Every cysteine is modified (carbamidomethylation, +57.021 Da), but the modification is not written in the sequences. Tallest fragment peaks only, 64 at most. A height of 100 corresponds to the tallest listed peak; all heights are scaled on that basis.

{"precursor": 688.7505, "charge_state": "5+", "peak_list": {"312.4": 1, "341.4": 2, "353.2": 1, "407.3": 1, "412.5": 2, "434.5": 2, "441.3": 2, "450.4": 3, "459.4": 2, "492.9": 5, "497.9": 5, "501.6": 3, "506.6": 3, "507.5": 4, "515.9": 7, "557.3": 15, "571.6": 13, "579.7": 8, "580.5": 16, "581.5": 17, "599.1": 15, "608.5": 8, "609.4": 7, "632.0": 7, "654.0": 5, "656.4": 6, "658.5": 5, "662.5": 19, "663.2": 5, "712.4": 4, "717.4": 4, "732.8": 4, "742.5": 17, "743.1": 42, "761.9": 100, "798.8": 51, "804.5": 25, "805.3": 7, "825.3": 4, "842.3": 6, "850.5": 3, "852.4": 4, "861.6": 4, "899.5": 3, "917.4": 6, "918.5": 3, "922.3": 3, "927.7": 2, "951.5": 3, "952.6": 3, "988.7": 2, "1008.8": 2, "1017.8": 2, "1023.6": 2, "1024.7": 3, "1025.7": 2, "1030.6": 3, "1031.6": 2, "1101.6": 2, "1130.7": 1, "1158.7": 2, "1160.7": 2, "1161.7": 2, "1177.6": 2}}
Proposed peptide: GSIDREDGSLQGPIGNQ[+0.9840]HIYQPVGKPDPAAPPK 0.45; or GSIDREDGSLQGPIGN[+0.9840]QHIYQPVGKPDPAAPPK 0.25; or GSIDREDGSLQGPIGNQHIYQ[+0.9840]PVGKPDPAAPPK 0.05; or another sequence or form 0.25
These differ only in where the modification sits.
Assignments under the best match:
459.4  b9^2
515.9  b10^2
579.7  b11^2
580.5  y6
608.5  b12^2
658.5  b6
761.9  y22^3
798.8  b16^2
804.5  y23^3
899.5  b9-H2O
917.4  b9
918.5  b9 isotope
988.7  b19^2
1030.6  b10
1031.6  b10 isotope

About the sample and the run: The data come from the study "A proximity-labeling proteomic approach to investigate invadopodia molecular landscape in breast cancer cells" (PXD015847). Organism: Homo sapiens. Conditions of this sample: strain: MDA-MB-231; material: cells; extract: avidin pulldown of biotinylated proteins. Proteins were subjected to digestion with trypsin. Spectra from LTQ Orbitrap Velos. Fragment m/z values are accurate only to about 0.5.